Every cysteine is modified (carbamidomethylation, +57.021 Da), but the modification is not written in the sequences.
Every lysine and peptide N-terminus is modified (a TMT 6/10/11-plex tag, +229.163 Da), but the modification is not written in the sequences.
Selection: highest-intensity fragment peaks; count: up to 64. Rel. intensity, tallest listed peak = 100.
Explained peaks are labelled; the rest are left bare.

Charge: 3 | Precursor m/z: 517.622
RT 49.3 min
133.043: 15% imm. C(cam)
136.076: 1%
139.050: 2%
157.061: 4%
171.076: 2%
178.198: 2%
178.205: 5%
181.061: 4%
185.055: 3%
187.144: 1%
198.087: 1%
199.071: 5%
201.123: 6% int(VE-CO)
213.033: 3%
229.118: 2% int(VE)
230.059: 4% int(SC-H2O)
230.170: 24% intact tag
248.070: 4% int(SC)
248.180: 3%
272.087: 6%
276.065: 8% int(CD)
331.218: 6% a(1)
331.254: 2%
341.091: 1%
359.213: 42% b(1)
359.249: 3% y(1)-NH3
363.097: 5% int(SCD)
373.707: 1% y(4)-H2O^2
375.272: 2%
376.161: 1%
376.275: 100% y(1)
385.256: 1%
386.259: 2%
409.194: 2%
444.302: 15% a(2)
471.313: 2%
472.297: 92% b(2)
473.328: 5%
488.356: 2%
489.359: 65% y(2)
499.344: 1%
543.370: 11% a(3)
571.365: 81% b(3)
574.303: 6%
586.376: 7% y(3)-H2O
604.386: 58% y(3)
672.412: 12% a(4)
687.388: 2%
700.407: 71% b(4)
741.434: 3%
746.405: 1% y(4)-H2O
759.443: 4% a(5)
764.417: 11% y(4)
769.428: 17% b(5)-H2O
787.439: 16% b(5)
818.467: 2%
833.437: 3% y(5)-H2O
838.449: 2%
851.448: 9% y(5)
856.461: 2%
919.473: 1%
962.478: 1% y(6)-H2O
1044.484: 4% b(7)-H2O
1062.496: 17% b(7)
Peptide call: EIVESCDLK
Conf.: 0.99
PTMs: only the fixed ones | Chemical formula: C61[13C]8H117N13[15N]2O22S | Monoisotopic mass: 1549.8427 Da | Matched intensity: 90% | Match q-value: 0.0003 | Protein match: Protein transport protein Sec31A (Sec31a, Q3UPL0) | Residues: 638-646 | Measured neutral mass: 1549.844 Da

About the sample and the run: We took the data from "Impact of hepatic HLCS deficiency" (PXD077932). The sample comes from Mus musculus. Experimental condition: run type: fraction series; material: liver; genotype: Hlcs floxed; time: 24 h fasted; tmt mix: eGFP-injected control and iCre-injected Hlcs liver knockout; fraction: 17. Proteolysis: trypsin. The fragmentation method was HCD, and the measurements were made on Orbitrap Fusion Lumos.